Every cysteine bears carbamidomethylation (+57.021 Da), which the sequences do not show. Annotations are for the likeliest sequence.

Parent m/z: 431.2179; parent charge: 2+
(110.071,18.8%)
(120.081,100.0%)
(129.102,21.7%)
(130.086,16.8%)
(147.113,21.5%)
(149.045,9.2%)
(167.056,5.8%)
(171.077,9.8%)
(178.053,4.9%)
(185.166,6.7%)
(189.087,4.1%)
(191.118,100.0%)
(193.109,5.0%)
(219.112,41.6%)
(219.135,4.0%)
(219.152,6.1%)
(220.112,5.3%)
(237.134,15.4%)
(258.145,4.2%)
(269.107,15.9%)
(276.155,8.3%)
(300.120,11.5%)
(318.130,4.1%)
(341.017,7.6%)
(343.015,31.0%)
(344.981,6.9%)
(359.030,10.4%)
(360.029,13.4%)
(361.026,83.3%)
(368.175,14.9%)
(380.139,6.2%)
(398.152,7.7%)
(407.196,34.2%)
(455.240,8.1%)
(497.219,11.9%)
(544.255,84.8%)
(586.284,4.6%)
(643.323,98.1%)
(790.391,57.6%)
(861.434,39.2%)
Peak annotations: {"147.113": "y1 +K", "276.155": "y2 +E", "407.196": "y3 +M", "544.255": "y4 +H", "643.323": "y5 +V", "790.391": "y6 +F", "219.112": "b2 +AF", "455.240": "b4 +VH", "586.284": "b5 +M", "129.102": "y1-H2O", "130.086": "y1-NH3", "258.145": "y2-H2O", "191.118": "a2", "861.434": "precursor", "237.134": "internal VH", "269.107": "internal HM", "368.175": "internal VHM", "380.139": "internal HME-H2O", "398.152": "internal HME", "497.219": "internal VHME", "110.071": "Imm-H", "120.081": "Imm-F"}
Match: AFVHMEK (confidence 0.99)
Chemical formula: C39H60N10O10S; Error: -0.2 ppm; Bond coverage: 6 of 6; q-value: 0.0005; From protein: RNA-binding protein 14 (RBM14, Q96PK6); Location: 115-121; Species: Homo sapiens; Precursor neutral mass: 860.421 Da; Stretches of unproven order: none

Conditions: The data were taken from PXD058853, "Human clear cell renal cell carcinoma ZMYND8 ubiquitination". Organism: Homo sapiens. Conditions of this sample: strain: HEK293T; material: cell lysate immunoprecipitate; genotype: overexpression of tagged ZMYND8, ubiquitin and SPOP. Protease: trypsin. What were the spectra measured on? LTQ Orbitrap Elite. These are deconvoluted peaks, so an ion of higher charge, the precursor included, can appear at its 1+ m/z.